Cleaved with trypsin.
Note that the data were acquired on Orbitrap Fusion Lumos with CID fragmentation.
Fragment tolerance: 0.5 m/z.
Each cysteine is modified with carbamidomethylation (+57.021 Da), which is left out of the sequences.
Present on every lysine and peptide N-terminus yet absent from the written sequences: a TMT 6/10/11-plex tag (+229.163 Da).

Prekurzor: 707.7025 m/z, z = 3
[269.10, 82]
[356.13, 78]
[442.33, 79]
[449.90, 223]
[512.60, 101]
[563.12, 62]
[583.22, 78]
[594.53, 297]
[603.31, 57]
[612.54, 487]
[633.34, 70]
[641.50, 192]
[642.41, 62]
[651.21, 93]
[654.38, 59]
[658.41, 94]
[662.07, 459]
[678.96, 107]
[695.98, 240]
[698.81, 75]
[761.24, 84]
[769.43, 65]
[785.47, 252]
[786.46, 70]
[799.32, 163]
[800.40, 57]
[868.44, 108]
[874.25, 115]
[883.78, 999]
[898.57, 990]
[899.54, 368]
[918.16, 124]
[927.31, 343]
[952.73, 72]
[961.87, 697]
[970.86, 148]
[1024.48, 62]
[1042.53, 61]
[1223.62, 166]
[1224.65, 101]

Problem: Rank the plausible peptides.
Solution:
1. LVPDMIPEVVSEQVSSY [0.99]

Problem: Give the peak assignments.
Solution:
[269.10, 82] y2
[356.13, 78] y3
[442.33, 79] b2
[449.90, 223] b6++ or y8++
[512.60, 101] none
[563.12, 62] b8++
[583.22, 78] y5
[594.53, 297] none
[603.31, 57] none
[612.54, 487] b9++
[633.34, 70] none
[641.50, 192] none
[642.41, 62] none
[651.21, 93] none
[654.38, 59] b4
[658.41, 94] none
[662.07, 459] b10++
[678.96, 107] none
[695.98, 240] none
[698.81, 75] none
[761.24, 84] none
[769.43, 65] none
[785.47, 252] b5
[786.46, 70] b5 M+1
[799.32, 163] y7
[800.40, 57] y7 M+1
[868.44, 108] none
[874.25, 115] none
[883.78, 999] b14++
[898.57, 990] b6
[899.54, 368] b6 M+1
[918.16, 124] b15-H2O++
[927.31, 343] b15++
[952.73, 72] none
[961.87, 697] b16-H2O++
[970.86, 148] b16++
[1024.48, 62] none
[1042.53, 61] none
[1223.62, 166] y11
[1224.65, 101] y11 M+1

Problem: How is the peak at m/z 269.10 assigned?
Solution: m/z 269.10 corresponds to y2, i.e. the last 2 residues (SY), charge 1+.

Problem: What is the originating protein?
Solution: Cytosolic non-specific dipeptidase (Cndp2, Q6Q0N1), residues 344 to 360; number of other genes with the same peptide: 1.

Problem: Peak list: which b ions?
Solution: b2, b4, b5, b6, b8, b9, b10, b14, b15 and b16.